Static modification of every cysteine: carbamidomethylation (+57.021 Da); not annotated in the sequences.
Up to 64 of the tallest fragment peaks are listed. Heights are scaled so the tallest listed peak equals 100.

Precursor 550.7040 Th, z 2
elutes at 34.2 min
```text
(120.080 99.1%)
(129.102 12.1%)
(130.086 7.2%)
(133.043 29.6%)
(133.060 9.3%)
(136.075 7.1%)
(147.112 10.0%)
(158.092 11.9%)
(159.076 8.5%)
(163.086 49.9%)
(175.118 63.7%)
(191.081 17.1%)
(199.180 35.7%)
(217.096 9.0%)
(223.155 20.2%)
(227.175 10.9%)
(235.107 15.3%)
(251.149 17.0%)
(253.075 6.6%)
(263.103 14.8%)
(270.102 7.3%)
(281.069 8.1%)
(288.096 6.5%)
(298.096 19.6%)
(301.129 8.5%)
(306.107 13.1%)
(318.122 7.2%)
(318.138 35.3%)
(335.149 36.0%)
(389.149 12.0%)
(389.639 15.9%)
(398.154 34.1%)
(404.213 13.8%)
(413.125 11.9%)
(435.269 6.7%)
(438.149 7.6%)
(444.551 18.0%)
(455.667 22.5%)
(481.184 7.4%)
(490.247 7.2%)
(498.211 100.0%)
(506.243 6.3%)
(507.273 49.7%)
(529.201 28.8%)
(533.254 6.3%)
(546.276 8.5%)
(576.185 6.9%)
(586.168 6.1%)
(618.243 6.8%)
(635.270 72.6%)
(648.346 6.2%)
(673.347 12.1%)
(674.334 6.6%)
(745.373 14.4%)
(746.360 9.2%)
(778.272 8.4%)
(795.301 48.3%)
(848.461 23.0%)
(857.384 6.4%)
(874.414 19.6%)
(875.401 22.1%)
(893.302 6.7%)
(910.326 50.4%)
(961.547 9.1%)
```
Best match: [Carbamyl]-FDCHYCR (confidence 99%)
Modified residues: carbamylation on the N-terminus
Elemental formula: C45H61N15O14S2
Precursor error: -2.7 ppm
Species: Homo sapiens
Observed mass: 1099.393 Da
Peak labels: 120.08: Imm-F; 133.04: Imm-C(cam); 136.08: Imm-Y; 158.09: y1-NH3; 163.09: a1; 175.12: y1; 191.08: b1; 270.10: int CH-CO; 288.10: b2-H2O; 298.10: int CH; 301.13: int HY; 306.11: b2; 318.12: y2-NH3; 318.14: y4++; 335.15: y2; 389.64: y5-NH3++; 398.15: y5++; 413.13: int DCH; 455.67: y6++; 481.18: y3-NH3; 498.21: y3; 576.19: int DCHY; 618.24: y4-NH3; 635.27: y4; 778.27: y5-NH3; 795.30: y5; 893.30: y6-NH3; 910.33: y6

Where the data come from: In terms of species, the sample is from Homo sapiens. Conditions of this sample: clinical group: histologically normal; time: adult; material: heart; extract: basic reversed-phase peptide fractionation; method: basic reversed-phase fractionation, LTQ Orbitrap Elite; fraction: 24. The protease used was trypsin. MS/MS fragmentation: HCD.